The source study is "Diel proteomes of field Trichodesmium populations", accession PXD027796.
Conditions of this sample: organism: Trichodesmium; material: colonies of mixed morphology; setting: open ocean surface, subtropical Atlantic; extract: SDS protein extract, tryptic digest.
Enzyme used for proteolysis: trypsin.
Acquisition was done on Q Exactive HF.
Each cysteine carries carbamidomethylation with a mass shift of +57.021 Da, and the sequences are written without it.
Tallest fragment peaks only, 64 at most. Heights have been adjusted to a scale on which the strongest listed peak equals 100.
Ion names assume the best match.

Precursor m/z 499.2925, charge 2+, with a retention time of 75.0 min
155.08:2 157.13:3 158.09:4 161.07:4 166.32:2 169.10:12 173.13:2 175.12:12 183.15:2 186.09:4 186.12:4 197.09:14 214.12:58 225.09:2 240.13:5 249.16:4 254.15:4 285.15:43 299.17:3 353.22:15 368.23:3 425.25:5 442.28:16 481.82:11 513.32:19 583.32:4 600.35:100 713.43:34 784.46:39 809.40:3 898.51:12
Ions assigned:
ion	m/z
y1	175.12
y4	442.28
y5	513.32
y6	600.35
y7	713.43
y8	784.46
y9	898.51
b2	214.12
b3	285.15
y1-NH3	158.09
y3-NH3	368.23
y4-NH3	425.25
y6-NH3	583.32
b2-NH3	197.09
a2	186.12
internal-GP	155.08
internal-NA	186.09
internal-NAI	299.17
Call: VNAISAGPIR [high]
Mods: none
Calculated monoisotopic mass: 996.5716 Da
Explained intensity: 85%
Observed mass: 996.570 Da